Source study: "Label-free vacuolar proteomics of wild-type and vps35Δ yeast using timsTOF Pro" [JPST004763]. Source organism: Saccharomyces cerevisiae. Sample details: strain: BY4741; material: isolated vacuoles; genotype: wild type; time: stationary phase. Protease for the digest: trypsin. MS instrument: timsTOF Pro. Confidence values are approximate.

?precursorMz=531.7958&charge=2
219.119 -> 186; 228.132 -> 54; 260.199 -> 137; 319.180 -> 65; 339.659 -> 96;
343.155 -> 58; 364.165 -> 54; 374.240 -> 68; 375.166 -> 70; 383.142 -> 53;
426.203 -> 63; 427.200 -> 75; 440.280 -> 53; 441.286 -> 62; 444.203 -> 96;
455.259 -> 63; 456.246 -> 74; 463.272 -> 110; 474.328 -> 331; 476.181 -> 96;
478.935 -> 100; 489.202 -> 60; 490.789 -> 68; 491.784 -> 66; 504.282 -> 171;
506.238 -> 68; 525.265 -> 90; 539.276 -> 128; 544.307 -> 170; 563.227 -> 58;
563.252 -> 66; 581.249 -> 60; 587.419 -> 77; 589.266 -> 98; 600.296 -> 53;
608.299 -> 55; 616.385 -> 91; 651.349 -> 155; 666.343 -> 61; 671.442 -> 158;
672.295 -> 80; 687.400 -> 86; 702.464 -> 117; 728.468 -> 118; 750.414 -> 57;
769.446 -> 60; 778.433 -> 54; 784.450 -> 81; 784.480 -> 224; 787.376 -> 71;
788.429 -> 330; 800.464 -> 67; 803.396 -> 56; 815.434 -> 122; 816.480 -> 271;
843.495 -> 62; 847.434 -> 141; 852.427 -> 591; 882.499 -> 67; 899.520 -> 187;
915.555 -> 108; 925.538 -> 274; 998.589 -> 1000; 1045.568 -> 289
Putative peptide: M[Oxidation]VDNITILK (0.99)
Modifications: oxidation on M1
Calculated mass: 1061.5791 Da
Mass error: -1.9 ppm
Share of listed intensity explained: 19%
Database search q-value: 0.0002
Source protein: Peroxisomal membrane protein PEX25 (PEX25, Q02969)
Location: 69-77
Protein's organism: Saccharomyces cerevisiae
Neutral mass: 1061.577 Da
Stretches of unproven order: D3-N4, T6-I7, L8-K9
Assigned peaks: 474.328 = y4, 816.480 = y7, 219.119 = a2, 260.199 = y2, 915.555 = y8, 589.266 = b5, 476.181 = b4, 525.265 = b5-64, 672.295 = b6-18, 587.419 = y5, 803.396 = b7